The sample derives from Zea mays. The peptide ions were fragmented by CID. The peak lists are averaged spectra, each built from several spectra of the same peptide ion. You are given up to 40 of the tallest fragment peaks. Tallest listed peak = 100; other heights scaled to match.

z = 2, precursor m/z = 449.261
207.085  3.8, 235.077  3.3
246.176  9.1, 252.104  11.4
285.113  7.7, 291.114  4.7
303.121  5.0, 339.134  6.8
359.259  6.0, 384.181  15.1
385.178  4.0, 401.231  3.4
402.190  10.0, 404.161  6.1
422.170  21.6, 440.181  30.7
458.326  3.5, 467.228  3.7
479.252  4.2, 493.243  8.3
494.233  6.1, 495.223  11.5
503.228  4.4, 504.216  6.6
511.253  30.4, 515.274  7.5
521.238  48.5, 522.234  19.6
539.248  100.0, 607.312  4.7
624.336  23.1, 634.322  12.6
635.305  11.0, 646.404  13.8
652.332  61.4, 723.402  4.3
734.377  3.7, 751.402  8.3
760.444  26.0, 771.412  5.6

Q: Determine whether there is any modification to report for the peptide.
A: Negative.

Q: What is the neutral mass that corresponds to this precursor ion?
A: The neutral mass is 896.507 Da, from (m/z − 1.00728) × 2.

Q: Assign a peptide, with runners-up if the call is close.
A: HNSTVIVK, probability 99%

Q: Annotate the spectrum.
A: 539.248 -> b5+; 652.332 -> b6+; 521.238 -> b5-H2O+; 440.181 -> b4+; 511.253 -> a5+; 760.444 -> y7+; 624.336 -> a6+; 422.170 -> b4-H2O+; 522.234 -> b5-H2O+ 13C; 646.404 -> y6+; 634.322 -> b6-H2O+; 252.104 -> b2+; 635.305 -> b6-NH3+; 402.190 -> internal-NSTV; 246.176 -> y2+; 751.402 -> b7+; 285.113 -> internal-NST-H2O; 339.134 -> b3+; 359.259 -> y3+; 303.121 -> internal-NST; 723.402 -> a7+; 734.377 -> b7-NH3+; 458.326 -> y4+; 401.231 -> internal-STVI; 235.077 -> b2-NH3+

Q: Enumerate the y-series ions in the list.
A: y2, y3, y4, y6 and y7.